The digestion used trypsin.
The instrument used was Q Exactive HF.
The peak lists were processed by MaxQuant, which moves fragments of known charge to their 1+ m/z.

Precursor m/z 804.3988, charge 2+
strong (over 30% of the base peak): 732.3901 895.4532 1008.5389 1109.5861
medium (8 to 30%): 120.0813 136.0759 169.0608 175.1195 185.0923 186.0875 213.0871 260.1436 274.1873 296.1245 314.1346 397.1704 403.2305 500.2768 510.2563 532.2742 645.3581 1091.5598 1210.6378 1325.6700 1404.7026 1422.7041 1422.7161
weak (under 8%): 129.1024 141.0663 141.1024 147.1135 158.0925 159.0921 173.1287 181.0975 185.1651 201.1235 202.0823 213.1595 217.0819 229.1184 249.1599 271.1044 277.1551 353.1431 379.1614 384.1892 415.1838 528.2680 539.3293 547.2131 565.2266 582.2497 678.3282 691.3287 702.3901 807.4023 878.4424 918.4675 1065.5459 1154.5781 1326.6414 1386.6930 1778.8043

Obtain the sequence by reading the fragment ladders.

With m/z 804.3988 and charge 2+, the precursor has a neutral mass of 1606.783 Da.

The y ions, taken from the C-terminus, build up from water plus a proton (19.018):
y1 175.1195: +156.1017 = R
y2 274.1873: +99.0678 = V
y3 403.2305: +129.0432 = E
y4 532.2742: +129.0437 = E
y5 645.3581: +113.0839 = L/I
y6 732.3901: +87.0320 = S
y7 895.4532: +163.0631 = Y
y8 1008.5389: +113.0857 = L/I
y9 1109.5861: +101.0472 = T
y10 1210.6378: +101.0517 = T
y11 1325.6700: +115.0322 = D
y12 1422.7161: +97.0461 = P
From the final y ion to the whole peptide (MH+): 185.07 = a gap that could be A + N, or G + Q

These steps get as far as <185.07>PDTTLYSLEEVR, leaving the gaps open. Any L could be I.

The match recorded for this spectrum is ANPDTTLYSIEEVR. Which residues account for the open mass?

The gap of 185.07 is AN, calculated 185.080.
Peptide mass: 1606.784 Da (calculated).

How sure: secure, 99%
Peak annotations: 136.08 Y immonium | 158.09 a2 | 169.06 b2-NH3 | 173.13 internal SI-CO | 175.12 y1 | 185.09 internal PD-CO | 186.09 b2 | 201.12 internal SI | 213.09 internal PD | 217.08 internal DT | 229.12 internal EV | 249.16 internal LY-CO | 274.19 y2 | 277.16 internal LY | 296.12 internal PDT-H2O | 314.13 internal PDT | 403.23 y3 | 415.18 internal PDTT | 528.27 internal PDTTL | 532.27 y4 | 582.25 b6-H2O | 645.36 y5 | 691.33 internal PDTTLY | 732.39 y6 | 895.45 y7 | 1008.54 y8 | 1109.59 y9 | 1210.64 y10 | 1325.67 y11 | 1404.70 y12-H2O | 1422.72 y12